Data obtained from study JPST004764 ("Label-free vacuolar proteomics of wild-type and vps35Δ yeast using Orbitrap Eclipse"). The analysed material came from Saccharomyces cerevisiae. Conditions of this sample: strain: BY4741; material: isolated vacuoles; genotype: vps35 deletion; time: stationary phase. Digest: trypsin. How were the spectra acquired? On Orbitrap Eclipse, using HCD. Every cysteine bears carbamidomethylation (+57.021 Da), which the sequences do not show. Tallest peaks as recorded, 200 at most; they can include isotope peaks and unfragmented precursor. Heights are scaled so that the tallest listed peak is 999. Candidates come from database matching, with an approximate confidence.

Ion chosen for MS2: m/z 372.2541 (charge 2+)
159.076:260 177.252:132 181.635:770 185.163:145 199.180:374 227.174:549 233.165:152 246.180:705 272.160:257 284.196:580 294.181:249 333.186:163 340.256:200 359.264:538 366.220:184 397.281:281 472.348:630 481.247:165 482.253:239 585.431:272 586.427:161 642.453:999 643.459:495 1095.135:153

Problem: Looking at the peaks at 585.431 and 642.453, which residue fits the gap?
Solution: The gap equals 57.022 and corresponds to glycine (G), which has a residue mass of 57.021.

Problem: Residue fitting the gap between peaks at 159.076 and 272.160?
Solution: The peaks are 113.084 apart, matching leucine or isoleucine (L/I) with residue mass 113.084.

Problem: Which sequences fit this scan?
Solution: TGLILVK (prob. 99%)

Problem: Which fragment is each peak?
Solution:
b2	159.076
internal LI-CO	199.180
internal LI	227.174
y2	246.180
b3	272.160
internal GLI	284.196
internal LIL	340.256
y3	359.264
internal GLIL	397.281
y4	472.348
y5	585.431
y6	642.453
y6 isotope	643.459

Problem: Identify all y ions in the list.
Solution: y2, y3, y4, y5 and y6.

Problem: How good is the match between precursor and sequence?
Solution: The m/z calculates to 372.2549, so the error is -2.2 ppm.